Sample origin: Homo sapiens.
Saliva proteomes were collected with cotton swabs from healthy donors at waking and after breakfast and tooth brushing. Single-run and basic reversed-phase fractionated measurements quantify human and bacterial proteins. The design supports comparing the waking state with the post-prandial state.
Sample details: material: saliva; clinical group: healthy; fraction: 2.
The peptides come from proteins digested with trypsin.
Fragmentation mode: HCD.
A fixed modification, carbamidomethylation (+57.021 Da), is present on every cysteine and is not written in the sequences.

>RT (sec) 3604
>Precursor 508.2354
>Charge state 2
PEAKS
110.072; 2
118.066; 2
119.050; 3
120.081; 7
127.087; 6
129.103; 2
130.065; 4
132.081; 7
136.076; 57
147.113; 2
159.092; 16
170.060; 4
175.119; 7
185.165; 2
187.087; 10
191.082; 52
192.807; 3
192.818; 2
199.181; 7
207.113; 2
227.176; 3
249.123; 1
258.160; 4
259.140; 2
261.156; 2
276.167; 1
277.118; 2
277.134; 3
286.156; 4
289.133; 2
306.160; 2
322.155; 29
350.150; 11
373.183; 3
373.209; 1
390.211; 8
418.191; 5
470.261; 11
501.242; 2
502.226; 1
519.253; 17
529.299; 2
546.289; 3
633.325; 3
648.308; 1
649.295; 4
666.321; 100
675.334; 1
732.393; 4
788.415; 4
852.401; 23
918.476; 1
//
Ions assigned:
y_1 +R: 175.119
y_2 +T: 276.167
y_3 +N: 390.211
y_4 +E: 519.253
y_5 +F: 666.321
y_6 +W: 852.401
b_2 +YW: 350.150
y_2-NH3: 259.140
y_3-NH3: 373.183
y_4-H2O: 501.242
y_4-NH3: 502.226
y_5-H2O: 648.308
y_5-NH3: 649.295
y_6-NH3 2+: 418.191
a_2: 322.155
int(FE-CO): 249.123
int(FE): 277.118
immonium F: 120.081
immonium Y: 136.076
immonium W: 159.092
Best candidate: YWFENTR [99%]
PTMs: none | Cleavages seen: 6 of 6 | Residues whose order the peaks leave open: none